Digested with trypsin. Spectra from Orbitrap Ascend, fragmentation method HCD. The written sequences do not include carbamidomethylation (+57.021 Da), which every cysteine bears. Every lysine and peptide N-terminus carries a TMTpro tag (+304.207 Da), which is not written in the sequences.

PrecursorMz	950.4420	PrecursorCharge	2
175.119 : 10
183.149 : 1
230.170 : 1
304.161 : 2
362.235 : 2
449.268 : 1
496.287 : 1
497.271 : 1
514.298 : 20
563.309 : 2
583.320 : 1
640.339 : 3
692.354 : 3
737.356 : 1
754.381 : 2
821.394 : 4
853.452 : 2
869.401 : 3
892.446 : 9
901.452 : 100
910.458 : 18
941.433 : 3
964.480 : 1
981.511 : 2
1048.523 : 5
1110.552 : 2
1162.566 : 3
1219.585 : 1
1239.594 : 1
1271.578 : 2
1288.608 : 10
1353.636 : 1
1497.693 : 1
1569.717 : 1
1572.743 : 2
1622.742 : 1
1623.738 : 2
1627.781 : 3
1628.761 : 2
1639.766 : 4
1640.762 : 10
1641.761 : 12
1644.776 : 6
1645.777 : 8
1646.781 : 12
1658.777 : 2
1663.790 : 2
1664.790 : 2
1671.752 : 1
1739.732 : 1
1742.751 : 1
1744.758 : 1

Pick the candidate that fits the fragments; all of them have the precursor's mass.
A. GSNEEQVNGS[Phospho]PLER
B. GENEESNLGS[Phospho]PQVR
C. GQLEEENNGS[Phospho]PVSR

The peptide is GSNEEQVNGS[Phospho]PLER (A). A count of matched b and y ions gives 11 for A, 2 for B and 2 for C.

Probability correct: 99%
What each peak is:
  175.119 y1 +R
  304.161 y2 +E
  514.298 y4 +PL
  362.235 b1 +G
  449.268 b2 +S
  563.309 b3 +N
  692.354 b4 +E
  821.394 b5 +E
  1048.523 b7 +QV
  1162.566 b8 +N
  1219.585 b9 +G
  496.287 y4-H2O
  497.271 y4-NH3
  583.320 y5-H3PO4
  640.339 y6-H3PO4
  754.381 y7-H3PO4
  853.452 y8-H3PO4
  981.511 y9-H3PO4
  1110.552 y10-H3PO4
  1239.594 y11-H3PO4
  1353.636 y12-H3PO4
  1288.608 b10-H3PO4
  1627.781 b13-H3PO4
  901.452 precursor-H3PO4 2+
  941.433 precursor-H2O 2+